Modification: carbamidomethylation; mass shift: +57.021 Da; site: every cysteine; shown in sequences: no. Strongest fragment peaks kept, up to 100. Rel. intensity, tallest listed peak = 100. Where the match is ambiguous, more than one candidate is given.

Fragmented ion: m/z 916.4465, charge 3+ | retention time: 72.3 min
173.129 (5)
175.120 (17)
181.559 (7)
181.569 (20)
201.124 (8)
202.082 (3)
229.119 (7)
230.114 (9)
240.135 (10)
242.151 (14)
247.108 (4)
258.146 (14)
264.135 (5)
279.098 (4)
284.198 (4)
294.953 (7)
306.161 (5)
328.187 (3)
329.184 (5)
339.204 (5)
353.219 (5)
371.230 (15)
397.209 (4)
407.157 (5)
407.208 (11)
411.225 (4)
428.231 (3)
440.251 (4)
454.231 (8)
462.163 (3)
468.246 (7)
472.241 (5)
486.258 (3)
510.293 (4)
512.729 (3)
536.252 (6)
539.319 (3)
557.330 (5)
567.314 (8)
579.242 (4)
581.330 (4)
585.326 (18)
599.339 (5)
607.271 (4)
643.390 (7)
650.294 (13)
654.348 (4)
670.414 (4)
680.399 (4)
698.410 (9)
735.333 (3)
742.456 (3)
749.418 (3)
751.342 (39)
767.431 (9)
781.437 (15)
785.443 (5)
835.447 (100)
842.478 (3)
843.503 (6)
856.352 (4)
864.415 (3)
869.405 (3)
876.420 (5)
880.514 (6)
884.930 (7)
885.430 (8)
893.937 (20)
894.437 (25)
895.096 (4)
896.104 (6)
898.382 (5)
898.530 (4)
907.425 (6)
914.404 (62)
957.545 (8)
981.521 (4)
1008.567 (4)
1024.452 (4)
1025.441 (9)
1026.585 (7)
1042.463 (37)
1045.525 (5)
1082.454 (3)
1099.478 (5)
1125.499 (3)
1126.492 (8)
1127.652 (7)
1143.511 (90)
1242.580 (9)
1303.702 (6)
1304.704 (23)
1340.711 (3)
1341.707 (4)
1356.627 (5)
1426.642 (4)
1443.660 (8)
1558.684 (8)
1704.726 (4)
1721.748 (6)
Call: IDVSK[+42.0106]LSLQYDSNVTQYTNETMR
Probability correct: 99%
Next best: none
Elemental formula: C117H187N31O43S | Calculated monoisotopic mass: 2746.3120 Da | Mass error: +2.1 ppm | Cleavages seen: 20 of 22 | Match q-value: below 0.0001 | From protein: Transaminated amino acid decarboxylase (ARO10, Q06408) | Residues: 387-409 | Precursor neutral mass: 2746.318 Da | Order not shown by the fragments: I1-D2, S4-K5
Assignments: 175.120 (y1), 201.124 (a2), 202.082 (internal-SN), 229.119 (b2), 230.114 (internal-TQ), 240.135 (internal-SK[+42.0106]-H2O), 242.151 (internal-LQ), 258.146 (internal-SK[+42.0106]), 279.098 (internal-YD), 284.198 (internal-K[+42.0106]L), 306.161 (y2), 328.187 (b3), 329.184 (internal-SLQ), 353.219 (internal-SK[+42.0106]L-H2O), 371.230 (internal-SK[+42.0106]L), 397.209 (b4-H2O), 407.157 (internal-QYD), 407.208 (y3), 472.241 (internal-DVSK[+42.0106]), 512.729 (y8-H2O++), 536.252 (y4), 557.330 (a5), 567.314 (b5-H2O), 585.326 (b5), 650.294 (y5), 670.414 (a6), 680.399 (b6-H2O), 698.410 (b6), 751.342 (y6), 767.431 (b7-H2O), 785.443 (b7), 880.514 (b8-H2O), 898.530 (b8), 914.404 (y7), 1008.567 (b9-H2O), 1024.452 (y8-H2O), 1025.441 (y8-NH3), 1026.585 (b9), 1042.463 (y8), 1125.499 (y9-H2O), 1126.492 (y9-NH3), 1143.511 (y9), 1242.580 (y10), 1356.627 (y11), 1426.642 (y12-NH3), 1443.660 (y12), 1558.684 (y13), 1704.726 (y14-NH3), 1721.748 (y14)

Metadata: Taxon: Saccharomyces cerevisiae. Conditions of this sample: material: cells; medium: medium lacking leucine and uracil. Proteins were proteolysed with trypsin. Spectra were recorded on Orbitrap Eclipse using HCD fragmentation.